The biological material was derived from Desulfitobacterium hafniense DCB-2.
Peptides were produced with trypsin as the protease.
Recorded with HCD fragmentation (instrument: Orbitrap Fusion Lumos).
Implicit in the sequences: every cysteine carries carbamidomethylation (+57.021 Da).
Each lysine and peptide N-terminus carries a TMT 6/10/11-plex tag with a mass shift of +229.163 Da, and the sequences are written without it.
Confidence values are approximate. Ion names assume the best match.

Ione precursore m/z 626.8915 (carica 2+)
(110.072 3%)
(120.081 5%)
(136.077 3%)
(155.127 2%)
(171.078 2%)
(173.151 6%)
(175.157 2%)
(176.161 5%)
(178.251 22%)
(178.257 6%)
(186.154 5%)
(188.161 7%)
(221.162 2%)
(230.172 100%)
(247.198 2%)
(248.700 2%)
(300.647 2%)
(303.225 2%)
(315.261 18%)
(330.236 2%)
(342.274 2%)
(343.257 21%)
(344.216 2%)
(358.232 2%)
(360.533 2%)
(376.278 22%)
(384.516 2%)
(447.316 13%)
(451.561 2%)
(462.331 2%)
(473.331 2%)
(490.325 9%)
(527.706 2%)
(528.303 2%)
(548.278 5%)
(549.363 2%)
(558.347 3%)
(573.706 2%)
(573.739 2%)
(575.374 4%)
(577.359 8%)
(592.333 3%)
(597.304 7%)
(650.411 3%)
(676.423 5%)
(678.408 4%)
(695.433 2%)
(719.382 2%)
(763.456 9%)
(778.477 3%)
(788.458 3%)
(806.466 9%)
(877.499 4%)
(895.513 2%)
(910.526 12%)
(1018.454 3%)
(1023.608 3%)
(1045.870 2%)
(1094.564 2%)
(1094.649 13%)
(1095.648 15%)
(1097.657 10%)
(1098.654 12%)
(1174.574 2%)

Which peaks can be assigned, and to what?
[(376.28, "y1 +K"), (447.32, "y2 +A"), (575.37, "y3 +Q"), (676.42, "y4 +T"), (763.46, "y5 +S"), (910.53, "y6 +F"), (343.26, "b1 +L"), (490.33, "b2 +F"), (577.36, "b3 +S"), (678.41, "b4 +T"), (806.47, "b5 +Q"), (877.50, "b6 +A"), (558.35, "y3-NH3"), (788.46, "b5-H2O"), (315.26, "a1"), (462.33, "a2"), (549.36, "a3"), (650.41, "a4"), (778.48, "a5"), (120.08, "F immonium"), (230.17, "intact tag")]

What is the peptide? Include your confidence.
LFSTQAK
Est. probability: 0.99
Alternatives: -

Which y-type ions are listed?
y1, y2, y3, y4, y5 and y6.